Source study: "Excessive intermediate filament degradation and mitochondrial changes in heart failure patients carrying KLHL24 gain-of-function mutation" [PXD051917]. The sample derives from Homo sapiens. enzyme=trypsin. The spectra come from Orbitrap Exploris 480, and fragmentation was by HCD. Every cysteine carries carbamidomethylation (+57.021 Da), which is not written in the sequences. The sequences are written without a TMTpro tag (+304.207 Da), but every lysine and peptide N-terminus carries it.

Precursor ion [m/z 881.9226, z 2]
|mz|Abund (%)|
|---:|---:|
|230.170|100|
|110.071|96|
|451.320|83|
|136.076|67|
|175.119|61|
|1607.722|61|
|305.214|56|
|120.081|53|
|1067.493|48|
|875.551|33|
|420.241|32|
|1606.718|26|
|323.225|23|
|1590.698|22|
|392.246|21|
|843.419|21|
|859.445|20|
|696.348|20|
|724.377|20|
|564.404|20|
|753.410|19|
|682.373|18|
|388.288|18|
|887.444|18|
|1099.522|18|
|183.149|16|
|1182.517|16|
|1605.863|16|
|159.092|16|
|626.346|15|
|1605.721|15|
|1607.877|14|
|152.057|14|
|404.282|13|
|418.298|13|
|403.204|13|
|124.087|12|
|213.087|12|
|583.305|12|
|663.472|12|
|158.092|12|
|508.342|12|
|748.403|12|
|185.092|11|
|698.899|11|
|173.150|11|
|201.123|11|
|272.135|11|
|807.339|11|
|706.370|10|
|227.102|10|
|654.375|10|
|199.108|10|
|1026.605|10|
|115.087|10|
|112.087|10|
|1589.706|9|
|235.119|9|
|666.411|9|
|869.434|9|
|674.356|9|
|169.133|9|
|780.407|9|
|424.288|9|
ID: FEDFLGSMENNR (0.99)
Chemical formula: C70[13C]7H116N18[15N]2O25S | Calculated monoisotopic mass: 1761.8317 Da | Mass error: -0.6 ppm | Bond coverage: 6 of 11 | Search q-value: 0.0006 | Source protein: Spectrin beta chain, erythrocytic (SPTB, P11277) | Protein positions: 1210-1221 | Species: Homo sapiens
Peak annotations:
* 175.119 = y1+
* 305.214 = tag ion
* 120.081 = Imm-F
* 1067.493 = y9+
* 843.419 = b4+
* 696.348 = b3+
* 1182.517 = y10+
* 403.204 = y3+
* 158.092 = y1-NH3+
* 272.135 = y2-NH3+
* 807.339 = y7+
* 112.087 = Imm-R-NH3
* 424.288 = a1+